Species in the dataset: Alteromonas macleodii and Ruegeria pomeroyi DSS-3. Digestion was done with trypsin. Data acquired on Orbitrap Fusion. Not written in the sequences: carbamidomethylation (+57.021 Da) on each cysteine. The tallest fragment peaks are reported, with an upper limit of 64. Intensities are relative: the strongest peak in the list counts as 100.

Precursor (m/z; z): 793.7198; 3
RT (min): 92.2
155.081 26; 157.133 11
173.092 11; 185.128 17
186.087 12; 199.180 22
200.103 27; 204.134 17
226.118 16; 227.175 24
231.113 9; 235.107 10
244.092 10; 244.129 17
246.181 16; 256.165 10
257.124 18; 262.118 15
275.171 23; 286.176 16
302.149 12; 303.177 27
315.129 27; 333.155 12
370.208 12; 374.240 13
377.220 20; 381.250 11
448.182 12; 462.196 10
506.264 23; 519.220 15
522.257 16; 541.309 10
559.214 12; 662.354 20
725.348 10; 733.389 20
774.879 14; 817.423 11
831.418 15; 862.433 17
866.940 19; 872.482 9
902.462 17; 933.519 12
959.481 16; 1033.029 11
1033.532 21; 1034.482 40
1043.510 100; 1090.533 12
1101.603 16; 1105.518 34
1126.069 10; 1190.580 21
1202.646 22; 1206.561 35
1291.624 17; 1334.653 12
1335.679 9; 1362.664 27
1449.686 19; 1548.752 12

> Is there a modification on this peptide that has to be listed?
No, none.

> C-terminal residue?
K = lysine.

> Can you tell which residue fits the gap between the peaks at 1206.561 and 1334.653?
Peak-to-peak difference 128.092; matches lysine (K), residue mass 128.095.

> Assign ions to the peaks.
y_2	246.181
y_3	377.220
y_4	506.264
y_6	662.354
y_7	733.389
y_8	862.433
y_10	1034.482
y_11	1105.518
y_12	1206.561
y_13	1334.653
y_14	1449.686
y_14^2	725.348
y_15	1548.752
y_15^2	774.879
y_16^2	831.418
y_17^2	866.940
y_18^2	902.462
y_19^2	959.481
y_21^2	1090.533
b_3	200.103
b_4	315.129
b_5	462.196
b_6-NH3	559.214
int(TA-H2O)	155.081
int(AL-CO)	157.133
int(TA)	173.092
int(AL)	185.128
int(NA)	186.087
int(AGD)	244.092
int(DK)	244.129
int(AAL)	256.165
int(NAA)	257.124
int(FN)	262.118
int(FNA)	333.155
int(NAAL)	370.208
int(ADFN)	448.182

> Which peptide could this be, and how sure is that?
#1 GAADFNAALVDKTAGDEAGVEMVK (99%)

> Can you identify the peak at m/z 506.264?
Peak m/z 506.264 -> y_4: the last 4 residues (EMVK), charge 1+.

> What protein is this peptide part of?
Sulfonate ABC transporter, periplasmic sulfonate-binding protein (SPO3620, Q5LME3, Ruegeria pomeroyi), residues 247 to 270.